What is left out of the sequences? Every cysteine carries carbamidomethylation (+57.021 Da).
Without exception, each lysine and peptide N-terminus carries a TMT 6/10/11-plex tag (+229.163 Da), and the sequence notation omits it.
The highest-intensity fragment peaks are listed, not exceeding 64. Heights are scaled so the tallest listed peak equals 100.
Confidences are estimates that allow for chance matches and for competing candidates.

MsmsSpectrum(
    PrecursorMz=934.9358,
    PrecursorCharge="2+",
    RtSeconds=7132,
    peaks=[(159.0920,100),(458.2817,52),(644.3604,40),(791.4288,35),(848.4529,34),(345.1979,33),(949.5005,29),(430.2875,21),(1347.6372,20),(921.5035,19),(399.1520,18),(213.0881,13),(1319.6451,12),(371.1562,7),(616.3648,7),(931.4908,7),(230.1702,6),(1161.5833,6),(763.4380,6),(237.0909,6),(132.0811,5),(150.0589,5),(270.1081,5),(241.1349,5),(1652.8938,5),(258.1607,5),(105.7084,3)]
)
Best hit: DIWFGTPDGEWVSM
P(correct): 0.99
Alternatives: none
Mods: only the fixed ones; Elemental formula: C84[13C]4H122N17[15N]O25S; Theoretical neutral mass: 1867.8654 Da; Backbone bonds with an ion: 10 of 13; Protein: Malate dehydrogenase (mdh1aa, A0A8M1P861); Location: 256-269; Species: Danio rerio; Measured neutral mass: 1867.857 Da; Peptide ends: one end was not made by the enzyme
Fragment assignments: 150.0589 [y1], 237.0909 [y2], 345.1979 [b1], 458.2817 [b2], 644.3604 [b3], 791.4288 [b4], 848.4529 [b5], 949.5005 [b6], 1161.5833 [b8], 1347.6372 [b10], 931.4908 [b6-H2O], 430.2875 [a2], 616.3648 [a3], 763.4380 [a4], 921.5035 [a6], 1319.6451 [a10], 213.0881 [internal PD], 270.1081 [internal PDG], 371.1562 [internal GTPD], 399.1520 [internal PDGE], 159.0920 [W immonium], 230.1702 [whole tag]

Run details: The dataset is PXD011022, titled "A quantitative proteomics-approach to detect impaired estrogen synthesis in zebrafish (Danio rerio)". Source species: Danio rerio. Sample details: material: liver; time: 21 days exposure. Digestion was done with trypsin. Data acquired on Q Exactive.